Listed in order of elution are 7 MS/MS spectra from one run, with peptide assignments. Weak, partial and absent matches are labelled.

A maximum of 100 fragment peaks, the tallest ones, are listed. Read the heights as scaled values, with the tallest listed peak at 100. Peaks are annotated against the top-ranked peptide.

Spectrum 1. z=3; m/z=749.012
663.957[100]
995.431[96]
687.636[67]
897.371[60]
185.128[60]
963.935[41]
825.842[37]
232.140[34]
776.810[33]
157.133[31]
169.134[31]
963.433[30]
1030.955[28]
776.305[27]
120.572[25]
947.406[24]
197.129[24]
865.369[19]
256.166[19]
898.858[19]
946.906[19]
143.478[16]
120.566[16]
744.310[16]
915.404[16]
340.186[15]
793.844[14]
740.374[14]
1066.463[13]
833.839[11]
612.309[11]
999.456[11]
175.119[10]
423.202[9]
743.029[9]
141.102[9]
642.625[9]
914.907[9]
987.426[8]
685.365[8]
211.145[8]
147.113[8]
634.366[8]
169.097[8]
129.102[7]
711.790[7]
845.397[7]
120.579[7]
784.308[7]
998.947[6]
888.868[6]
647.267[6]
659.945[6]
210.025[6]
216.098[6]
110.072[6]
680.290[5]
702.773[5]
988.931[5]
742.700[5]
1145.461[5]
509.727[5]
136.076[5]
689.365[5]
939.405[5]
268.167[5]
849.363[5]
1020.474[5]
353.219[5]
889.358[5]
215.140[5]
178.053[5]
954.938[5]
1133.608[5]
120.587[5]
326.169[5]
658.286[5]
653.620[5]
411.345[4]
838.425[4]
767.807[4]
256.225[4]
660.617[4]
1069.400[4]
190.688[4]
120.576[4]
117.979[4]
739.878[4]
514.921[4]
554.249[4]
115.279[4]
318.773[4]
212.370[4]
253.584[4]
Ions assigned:
- 175.119: y1 +R
- 232.140: y2 +G
- 845.397: y7
- 423.202: y7^2
- 647.267: y11^2
- 711.790: y12^2 +E
- 776.305: y13^2 +E
- 825.842: y14^2 +V
- 897.371: y15^2 +E(me)
- 946.906: y16^2 +V
- 995.431: y17^2 +P
- 663.957: y17^3
- 1030.955: y18^2 +A
- 687.636: y18^3
- 1066.463: y19^2 +A
- 185.128: b2 +LA
- 256.166: b3 +A
- 353.219: b4 +P
- 744.310: y13-CH4SO^2
- 793.844: y14-CH4SO^2
- 865.369: y15-CH4SO^2
- 914.907: y16-CH4SO^2
- 963.433: y17-CH4SO^2
- 998.947: y18-CH4SO^2
- 157.133: a2
- 268.167: internal-APV
- 340.186: internal-PVE(me)
- 776.810: y13^2 iso1
- 915.404: y16-CH4SO^2 iso1
- 947.406: y16^2 iso1
- 963.935: y17-CH4SO^2 iso1
- 999.456: y18-CH4SO^2 iso1
Likeliest peptide: LAAPVE(me)VEEM(ox)EGDNNRNDGR (fairly confident, 90%)
Calculated mass: 2244.0077 Da; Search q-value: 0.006

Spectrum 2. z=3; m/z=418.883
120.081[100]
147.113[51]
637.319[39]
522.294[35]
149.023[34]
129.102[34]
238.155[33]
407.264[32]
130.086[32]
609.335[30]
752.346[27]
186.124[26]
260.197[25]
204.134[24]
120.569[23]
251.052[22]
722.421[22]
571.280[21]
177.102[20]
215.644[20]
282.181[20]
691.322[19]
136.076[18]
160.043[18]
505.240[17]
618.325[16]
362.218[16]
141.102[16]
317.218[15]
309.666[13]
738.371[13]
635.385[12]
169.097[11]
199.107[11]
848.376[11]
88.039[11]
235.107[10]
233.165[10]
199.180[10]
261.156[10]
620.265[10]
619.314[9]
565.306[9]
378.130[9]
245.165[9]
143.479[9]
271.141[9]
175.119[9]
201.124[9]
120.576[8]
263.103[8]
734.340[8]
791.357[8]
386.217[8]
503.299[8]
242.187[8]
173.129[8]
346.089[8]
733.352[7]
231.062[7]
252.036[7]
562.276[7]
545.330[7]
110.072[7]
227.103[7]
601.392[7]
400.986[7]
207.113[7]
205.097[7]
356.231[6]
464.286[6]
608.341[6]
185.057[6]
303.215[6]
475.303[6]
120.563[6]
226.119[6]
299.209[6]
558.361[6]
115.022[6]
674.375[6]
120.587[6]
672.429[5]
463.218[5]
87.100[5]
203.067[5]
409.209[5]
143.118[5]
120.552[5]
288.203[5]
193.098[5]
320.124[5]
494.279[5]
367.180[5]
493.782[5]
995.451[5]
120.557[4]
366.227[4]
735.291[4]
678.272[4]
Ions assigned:
- 147.113: y1 +K
- 260.197: y2 +I
- 407.264: y3 +F
- 204.134: y3^2
- 522.294: y4 +D
- 637.319: y5 +D
- 752.346: y6 +D
- 571.280: y9^2 +K(cam)GF
- 299.209: b2 +IK(cam)
- 356.231: b3 +G
- 503.299: b4 +F
- 618.325: b5 +D
- 309.666: b5^2
- 733.352: b6 +D
- 367.180: b6^2
- 848.376: b7 +D
- 995.451: b8 +F
- 129.102: y1-H2O
- 130.086: y1-NH3
- 242.187: y2-H2O
- 619.314: y5-H2O
- 734.340: y6-H2O
- 562.276: y9-H2O^2
- 282.181: b2-NH3
- 141.102: b2-H2O^2
- 475.303: a4
- 320.124: internal-GFD
- 346.089: internal-DDD
- 378.130: internal-FDD
- 505.240: internal-K(cam)GFD
- 88.039: immonium D
- 120.081: immonium F
Likeliest peptide: IK(cam)GFDDDFIK (leaning, 70%)

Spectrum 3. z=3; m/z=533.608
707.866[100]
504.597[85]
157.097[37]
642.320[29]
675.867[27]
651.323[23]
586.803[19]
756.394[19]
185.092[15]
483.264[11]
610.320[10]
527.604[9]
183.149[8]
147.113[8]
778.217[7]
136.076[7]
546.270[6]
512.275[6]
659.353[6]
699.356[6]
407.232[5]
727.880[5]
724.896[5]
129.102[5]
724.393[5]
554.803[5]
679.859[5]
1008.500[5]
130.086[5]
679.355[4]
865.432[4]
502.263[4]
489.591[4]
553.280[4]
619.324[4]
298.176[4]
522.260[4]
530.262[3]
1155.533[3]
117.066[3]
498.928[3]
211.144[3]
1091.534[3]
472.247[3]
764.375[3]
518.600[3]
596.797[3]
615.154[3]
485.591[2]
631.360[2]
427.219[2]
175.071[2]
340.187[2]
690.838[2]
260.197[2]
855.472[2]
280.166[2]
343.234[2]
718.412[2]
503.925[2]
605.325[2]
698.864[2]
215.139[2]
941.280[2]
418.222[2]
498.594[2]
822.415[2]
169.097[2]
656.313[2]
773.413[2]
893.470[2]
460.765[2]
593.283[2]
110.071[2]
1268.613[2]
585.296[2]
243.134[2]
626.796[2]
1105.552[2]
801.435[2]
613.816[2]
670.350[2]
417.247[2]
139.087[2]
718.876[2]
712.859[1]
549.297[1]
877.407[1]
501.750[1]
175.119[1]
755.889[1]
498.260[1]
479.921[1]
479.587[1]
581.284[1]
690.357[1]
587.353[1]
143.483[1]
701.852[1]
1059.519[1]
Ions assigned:
- 147.113: y1 +K
- 260.197: y2 +I
- 407.232: y3 +M(ox)
- 522.260: y4 +D
- 865.432: y7 +TIE
- 1059.519: y8 +H(cam)
- 530.262: y8^2
- 586.803: y9^2 +I
- 651.323: y10^2 +E
- 707.866: y11^2 +L
- 472.247: y11^3
- 756.394: y12^2 +P
- 504.597: y12^3
- 185.092: b2 +SP
- 298.176: b3 +L
- 427.219: b4 +E
- 418.222: b7^2 +IH(cam)T
- 596.797: b10^2 +IED
- 129.102: y1-H2O
- 130.086: y1-NH3
- 343.234: y3-CH4SO
- 801.435: y7-CH4SO
- 498.260: y8-CH4SO^2
- 554.803: y9-CH4SO^2
- 619.324: y10-CH4SO^2
- 642.320: y10-H2O^2
- 675.867: y11-CH4SO^2
- 698.864: y11-H2O^2
- 699.356: y11-NH3^2
- 724.393: y12-CH4SO^2
- 280.166: b3-H2O
- 157.097: a2
- 512.275: precursor-CH4SO^3
- 527.604: precursor-H2O^3
- 183.149: internal-PL-CO
- 211.144: internal-PL
- 215.139: internal-TI
- 243.134: internal-LE
- 340.187: internal-PLE
- 110.071: immonium H
- 724.896: y12-CH4SO^2 iso1
Likeliest peptide: SPLEIH(cam)TIEDM(ox)IK (leaning, 75%)

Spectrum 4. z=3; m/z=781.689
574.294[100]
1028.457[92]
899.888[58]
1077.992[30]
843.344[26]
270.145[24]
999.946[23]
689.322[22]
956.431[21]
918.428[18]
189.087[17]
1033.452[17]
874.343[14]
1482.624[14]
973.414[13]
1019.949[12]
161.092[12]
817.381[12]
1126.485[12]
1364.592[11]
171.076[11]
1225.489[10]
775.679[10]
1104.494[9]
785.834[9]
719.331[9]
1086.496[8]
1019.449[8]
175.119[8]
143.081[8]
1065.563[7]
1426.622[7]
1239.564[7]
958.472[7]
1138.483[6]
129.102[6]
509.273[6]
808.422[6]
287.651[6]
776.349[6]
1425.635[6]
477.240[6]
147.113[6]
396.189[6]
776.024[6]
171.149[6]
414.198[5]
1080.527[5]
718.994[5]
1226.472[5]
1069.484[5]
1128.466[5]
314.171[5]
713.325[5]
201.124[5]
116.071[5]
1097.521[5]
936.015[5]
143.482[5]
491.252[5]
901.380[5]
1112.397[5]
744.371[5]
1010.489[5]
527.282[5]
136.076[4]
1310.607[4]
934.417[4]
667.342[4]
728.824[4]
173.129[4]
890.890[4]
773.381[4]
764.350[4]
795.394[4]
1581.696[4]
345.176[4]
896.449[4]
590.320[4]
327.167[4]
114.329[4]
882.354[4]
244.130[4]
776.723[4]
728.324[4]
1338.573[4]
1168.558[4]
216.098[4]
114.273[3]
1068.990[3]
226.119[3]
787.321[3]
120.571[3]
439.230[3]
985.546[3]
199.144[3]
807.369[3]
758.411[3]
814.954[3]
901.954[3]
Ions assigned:
- 175.119: y1 +R
- 477.240: y4 +STN
- 574.294: y5 +P
- 287.651: y5^2
- 689.322: y6 +D
- 817.381: y7 +Q
- 918.428: y8 +T
- 1033.452: y9 +D
- 1104.494: y10 +A
- 785.834: y14^2
- 843.344: y15^2 +D
- 899.888: y16^2 +L
- 956.431: y17^2 +I
- 999.946: y18^2 +S
- 1028.457: y19^2 +G
- 1077.992: y20^2 +V
- 718.994: y20^3
- 189.087: b2 +ST
- 345.176: b4 +VG
- 1126.485: b11
- 1239.564: b12 +L
- 1310.607: b13 +A
- 1425.635: b14 +D
- 890.890: y16-H2O^2
- 1019.449: y19-H2O^2
- 1019.949: y19-NH3^2
- 1068.990: y20-H2O^2
- 1069.484: y20-NH3^2
- 171.076: b2-H2O
- 270.145: b3-H2O
- 327.167: b4-H2O
- 414.198: b5-H2O
- 527.282: b6-H2O
- 161.092: a2
- 775.679: precursor-H2O^3
- 173.129: internal-TV-CO
- 201.124: internal-TV
- 216.098: internal-TN
- 226.119: internal-VGS-H2O
- 244.130: internal-VGS
- 314.171: internal-ELA
- 719.331: y20^3 iso1
Likeliest peptide: STVGSILDDSELADTQDPSTNR with a sodium ion in place of a proton (+21.982 Da) (unlocalised) (fairly confident, 90%)

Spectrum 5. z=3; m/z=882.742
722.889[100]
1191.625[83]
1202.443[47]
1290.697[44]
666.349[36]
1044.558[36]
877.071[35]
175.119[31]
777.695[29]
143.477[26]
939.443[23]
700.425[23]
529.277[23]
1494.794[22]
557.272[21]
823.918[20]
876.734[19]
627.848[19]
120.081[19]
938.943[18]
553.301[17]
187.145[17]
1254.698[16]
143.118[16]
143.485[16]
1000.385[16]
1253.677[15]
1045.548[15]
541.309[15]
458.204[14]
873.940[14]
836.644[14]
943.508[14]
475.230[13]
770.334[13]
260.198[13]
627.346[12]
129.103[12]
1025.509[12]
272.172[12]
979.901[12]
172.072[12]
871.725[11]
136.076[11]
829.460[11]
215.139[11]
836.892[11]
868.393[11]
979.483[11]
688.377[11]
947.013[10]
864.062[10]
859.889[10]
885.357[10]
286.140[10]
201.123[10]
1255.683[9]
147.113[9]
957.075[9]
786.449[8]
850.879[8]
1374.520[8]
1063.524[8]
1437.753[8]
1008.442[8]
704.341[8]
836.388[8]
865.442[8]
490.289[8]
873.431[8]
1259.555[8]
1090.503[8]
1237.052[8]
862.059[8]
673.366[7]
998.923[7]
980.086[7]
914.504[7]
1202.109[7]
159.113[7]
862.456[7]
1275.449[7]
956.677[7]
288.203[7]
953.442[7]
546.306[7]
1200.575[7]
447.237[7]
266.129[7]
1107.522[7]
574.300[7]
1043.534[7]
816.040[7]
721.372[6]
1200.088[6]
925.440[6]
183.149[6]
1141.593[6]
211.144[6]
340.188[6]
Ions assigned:
- 175.119: y1 +R
- 541.309: y5
- 688.377: y6 +F
- 553.301: y9^2 +FNR
- 666.349: y11^2 +PE
- 722.889: y12^2 +L
- 823.918: y14^2 +SD
- 938.943: y16^2 +DD
- 816.040: y21^3
- 201.123: b2 +LS
- 770.334: b7
- 885.357: b8 +D
- 1000.385: b9 +D
- 1202.443: b11 +SD
- 876.734: precursor-H2O^3
- 877.071: precursor-NH3^3
- 286.140: internal-GLD
- 340.188: internal-LPE
- 120.081: immonium F
- 939.443: y16^2 iso1
Likeliest peptide: LSDFGLDDDSDLPEFNRFPPATR plus a sodium ion in place of a proton (+21.982 Da), site not determined (tentative, 40%)

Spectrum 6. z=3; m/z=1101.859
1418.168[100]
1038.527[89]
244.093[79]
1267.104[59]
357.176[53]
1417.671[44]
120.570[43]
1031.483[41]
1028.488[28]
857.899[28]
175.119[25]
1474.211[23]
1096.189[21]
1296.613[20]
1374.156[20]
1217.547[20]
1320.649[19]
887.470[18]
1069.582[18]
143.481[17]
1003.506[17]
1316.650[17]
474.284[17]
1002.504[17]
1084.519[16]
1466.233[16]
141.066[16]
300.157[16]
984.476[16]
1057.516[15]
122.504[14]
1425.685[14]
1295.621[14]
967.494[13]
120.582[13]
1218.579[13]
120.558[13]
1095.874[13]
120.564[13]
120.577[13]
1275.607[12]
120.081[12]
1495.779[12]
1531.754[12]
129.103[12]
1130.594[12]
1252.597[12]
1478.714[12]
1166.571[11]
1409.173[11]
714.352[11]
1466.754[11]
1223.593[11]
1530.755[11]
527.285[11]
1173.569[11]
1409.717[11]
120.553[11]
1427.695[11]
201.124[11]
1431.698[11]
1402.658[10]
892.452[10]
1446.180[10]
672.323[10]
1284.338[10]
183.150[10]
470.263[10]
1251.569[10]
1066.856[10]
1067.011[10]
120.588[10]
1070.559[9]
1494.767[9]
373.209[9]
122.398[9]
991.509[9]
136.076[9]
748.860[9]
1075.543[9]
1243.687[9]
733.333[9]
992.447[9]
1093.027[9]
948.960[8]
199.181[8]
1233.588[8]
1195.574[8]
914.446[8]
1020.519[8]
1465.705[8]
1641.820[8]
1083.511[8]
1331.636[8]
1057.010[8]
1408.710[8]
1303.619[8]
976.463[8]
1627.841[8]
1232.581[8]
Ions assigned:
- 175.119: y1 +R
- 474.284: y3 +WL
- 887.470: y7
- 1002.504: y8 +D
- 1130.594: y9 +K
- 1243.687: y10 +L
- 1495.779: y12 +HD
- 1028.488: y18^2
- 1166.571: y20^2 +YI
- 1223.593: y21^2 +N
- 1267.104: y22^2 +S
- 1316.650: y23^2 +V
- 1374.156: y24^2 +D
- 1417.671: y25^2 +S
- 1474.211: y26^2 +L
- 1530.755: y27^2 +L
- 244.093: b2 +(cam)-AD
- 357.176: b3 +L
- 470.263: b4 +L
- 672.323: b6 +SD
- 976.463: y17-NH3^2
- 1409.173: y25-NH3^2
- 1465.705: y26-NH3^2
- 1095.874: precursor-H2O^3
- 1096.189: precursor-NH3^3
- 136.076: immonium Y
- 1003.506: y8 iso1
- 1418.168: y25^2 iso1
Likeliest peptide: (cam)-ADLLSDVSNYISADDTAHDLKDANIDWLR (tentative, 45%); alternatively AD(cam)LLSDVSNYISADDTAHDLKDANIDWLR (doubtful, 25%)

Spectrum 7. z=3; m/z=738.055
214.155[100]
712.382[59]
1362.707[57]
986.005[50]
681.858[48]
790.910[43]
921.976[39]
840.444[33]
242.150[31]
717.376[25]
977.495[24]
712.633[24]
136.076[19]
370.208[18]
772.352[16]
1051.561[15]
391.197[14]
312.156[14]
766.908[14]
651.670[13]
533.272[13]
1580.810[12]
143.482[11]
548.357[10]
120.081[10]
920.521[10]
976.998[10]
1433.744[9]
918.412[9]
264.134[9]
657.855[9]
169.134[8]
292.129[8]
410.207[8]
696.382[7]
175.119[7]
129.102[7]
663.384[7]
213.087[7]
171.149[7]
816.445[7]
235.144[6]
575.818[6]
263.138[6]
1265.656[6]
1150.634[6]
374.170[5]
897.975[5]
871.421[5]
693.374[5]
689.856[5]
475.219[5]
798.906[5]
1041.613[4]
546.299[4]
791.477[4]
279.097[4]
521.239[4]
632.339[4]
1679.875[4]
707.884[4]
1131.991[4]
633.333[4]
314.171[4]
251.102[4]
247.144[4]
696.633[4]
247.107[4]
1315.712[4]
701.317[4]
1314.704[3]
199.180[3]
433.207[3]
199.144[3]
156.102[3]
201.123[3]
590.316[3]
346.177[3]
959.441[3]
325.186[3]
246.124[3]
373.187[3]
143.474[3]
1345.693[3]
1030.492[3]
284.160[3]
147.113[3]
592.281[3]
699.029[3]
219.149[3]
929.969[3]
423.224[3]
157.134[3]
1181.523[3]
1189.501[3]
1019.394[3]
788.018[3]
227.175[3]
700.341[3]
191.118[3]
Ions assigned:
- 175.119: y1 +R
- 548.357: y4 +FLL
- 663.384: y5 +D
- 791.477: y6 +K
- 920.521: y7 +E
- 1051.561: y8 +M
- 1150.634: y9 +V
- 575.818: y9^2
- 1265.656: y10 +D
- 633.333: y10^2
- 1362.707: y11 +P
- 681.858: y11^2
- 1433.744: y12 +A
- 717.376: y12^2
- 1580.810: y13 +F
- 790.910: y13^2
- 1679.875: y14 +V
- 840.444: y14^2
- 921.976: y15^2 +Y
- 986.005: y16^2 +Q
- 242.150: b2 +(cam)-AI
- 370.208: b3 +Q
- 533.272: b4 +Y
- 632.339: b5 +V
- 1345.693: y11-NH3
- 976.998: y16-H2O^2
- 977.495: y16-NH3^2
- 214.155: a2
- 199.180: internal-LL-CO
- 213.087: internal-PD
- 219.149: internal-VF-CO
- 227.175: internal-LL
- 235.144: internal-YV-CO
- 247.144: internal-VF
- 263.138: internal-YV
- 264.134: internal-QY-CO
- 292.129: internal-QY
- 312.156: internal-PDV
- 391.197: internal-QYV
- 410.207: internal-YVF
- 120.081: immonium F
- 136.076: immonium Y
Likeliest peptide: (cam)-AIQYVFAPDVMEKDFLLR (leaning, 65%)

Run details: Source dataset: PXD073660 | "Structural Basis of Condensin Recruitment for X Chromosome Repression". Sampled organism(s): Caenorhabditis elegans. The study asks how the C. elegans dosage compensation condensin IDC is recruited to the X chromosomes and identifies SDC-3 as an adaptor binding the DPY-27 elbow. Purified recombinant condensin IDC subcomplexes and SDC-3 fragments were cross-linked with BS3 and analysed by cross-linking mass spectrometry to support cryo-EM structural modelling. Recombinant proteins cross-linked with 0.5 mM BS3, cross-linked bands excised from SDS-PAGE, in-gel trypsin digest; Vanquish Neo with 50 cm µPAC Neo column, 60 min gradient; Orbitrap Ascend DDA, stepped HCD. The sample: treatment: BS3 cross-linking; dose: 0.5 mM BS3; extract: in-gel trypsin digest of cross-linked bands. Digestion was done with trypsin. Instrument used: Orbitrap Ascend.